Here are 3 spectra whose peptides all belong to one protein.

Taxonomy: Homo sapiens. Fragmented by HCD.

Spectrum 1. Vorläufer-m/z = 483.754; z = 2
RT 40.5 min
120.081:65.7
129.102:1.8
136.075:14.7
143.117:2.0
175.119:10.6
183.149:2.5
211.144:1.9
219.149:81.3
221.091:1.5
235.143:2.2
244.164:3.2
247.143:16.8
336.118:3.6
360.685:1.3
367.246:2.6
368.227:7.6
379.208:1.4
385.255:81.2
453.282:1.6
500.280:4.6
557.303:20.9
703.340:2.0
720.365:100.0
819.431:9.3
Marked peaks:
120.081 imm F
136.075 imm Y
175.119 y1
183.149 int PI-CO
211.144 int PI
219.149 a2
221.091 int YG
247.143 b2
336.118 int YGD
360.685 y6++
367.246 y3-H2O
368.227 y3-NH3
385.255 y3
500.280 y4
557.303 y5
703.340 y6-NH3
720.365 y6
819.431 y7
Top candidate: FVYGDPIR
Est. probability: 0.99

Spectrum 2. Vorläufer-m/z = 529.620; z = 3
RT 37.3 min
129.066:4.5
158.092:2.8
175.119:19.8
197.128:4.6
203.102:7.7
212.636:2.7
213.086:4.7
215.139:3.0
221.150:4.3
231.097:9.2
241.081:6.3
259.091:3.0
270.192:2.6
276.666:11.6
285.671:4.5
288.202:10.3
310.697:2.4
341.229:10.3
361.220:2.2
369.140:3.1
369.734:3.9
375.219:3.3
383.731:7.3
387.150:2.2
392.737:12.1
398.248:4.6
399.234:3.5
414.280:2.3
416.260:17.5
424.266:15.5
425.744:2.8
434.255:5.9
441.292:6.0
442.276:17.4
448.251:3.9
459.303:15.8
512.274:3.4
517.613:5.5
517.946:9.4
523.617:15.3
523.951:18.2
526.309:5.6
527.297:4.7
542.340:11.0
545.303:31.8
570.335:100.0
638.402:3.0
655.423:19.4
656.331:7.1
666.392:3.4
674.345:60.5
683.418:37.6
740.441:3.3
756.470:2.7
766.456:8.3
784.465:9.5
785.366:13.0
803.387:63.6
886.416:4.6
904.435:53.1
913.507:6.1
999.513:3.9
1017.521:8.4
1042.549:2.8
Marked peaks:
158.092 y1-NH3
175.119 y1
197.128 int LT-H2O
203.102 int TE-CO
212.636 b4-H2O++
213.086 int TE-H2O
215.139 int LT
231.097 int TE
241.081 int EE-H2O
259.091 int EE
270.192 b2
276.666 b5-H2O++
285.671 b5++
288.202 y2
341.229 b3
369.140 int EEQ-H2O
383.731 b7-H2O++
387.150 int EEQ
392.737 b7++
398.248 y3-H2O
399.234 y3-NH3
414.280 a4
416.260 y3
424.266 b4-H2O
442.276 b4
448.251 b8-H2O++
523.617 precursor-H2O+++
523.951 precursor-H2O+++ isotope
527.297 y4-H2O
542.340 a5
545.303 y4
570.335 b5
655.423 a6
656.331 y5-H2O
666.392 b6-NH3
674.345 y5
683.418 b6
756.470 a7
766.456 b7-H2O
784.465 b7
803.387 y6
886.416 y7-H2O
904.435 y7
913.507 b8
999.513 y8-H2O
1017.521 y8
1042.549 b9
Top candidate: RLATQLTEEEQIR
Est. probability: 0.99

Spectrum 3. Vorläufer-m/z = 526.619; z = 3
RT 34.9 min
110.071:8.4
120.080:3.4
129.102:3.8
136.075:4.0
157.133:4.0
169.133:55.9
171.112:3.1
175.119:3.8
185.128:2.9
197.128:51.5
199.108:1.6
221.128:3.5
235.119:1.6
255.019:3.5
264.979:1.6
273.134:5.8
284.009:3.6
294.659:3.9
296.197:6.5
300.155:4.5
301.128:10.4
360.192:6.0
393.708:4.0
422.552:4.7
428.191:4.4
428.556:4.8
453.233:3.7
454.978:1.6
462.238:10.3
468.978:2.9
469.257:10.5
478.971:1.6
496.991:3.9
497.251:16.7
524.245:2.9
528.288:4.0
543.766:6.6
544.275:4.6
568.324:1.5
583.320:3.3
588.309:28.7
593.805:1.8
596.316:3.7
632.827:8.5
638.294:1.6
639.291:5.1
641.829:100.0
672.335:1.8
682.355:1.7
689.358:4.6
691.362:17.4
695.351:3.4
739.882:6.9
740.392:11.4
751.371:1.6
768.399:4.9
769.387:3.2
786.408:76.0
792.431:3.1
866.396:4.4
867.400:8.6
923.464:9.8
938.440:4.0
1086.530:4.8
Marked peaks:
110.071 imm H
136.075 imm Y
169.133 a2
171.112 int PT-CO
175.119 y1
197.128 b2
199.108 int PT
235.119 int HP
273.134 int YH-CO
294.659 y5++
296.197 b3
301.128 int YH
360.192 int PVY
393.708 y7++
453.233 y8-H2O++
462.238 y8++
497.251 int PVYH
543.766 y9++
588.309 y5
632.827 y11-H2O++
641.829 y11++
672.335 y6-NH3
682.355 y12-H2O++
689.358 y6
691.362 y12++
695.351 int PVYHPT
739.882 y13++
768.399 y7-H2O
769.387 y7-NH3
786.408 y7
792.431 b7
923.464 y8
1086.530 y9
Top candidate: VPVPVYHPTPSQTR
Est. probability: 0.99

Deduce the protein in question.
RING finger protein 11 (RNF11, Q9Y3C5).

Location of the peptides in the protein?
VPVPVYHPTPSQTR (44-57), RLATQLTEEEQIR (57-69), FVYGDPIR (106-113).

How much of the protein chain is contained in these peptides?
22% of the sequence (34 out of 154 residues).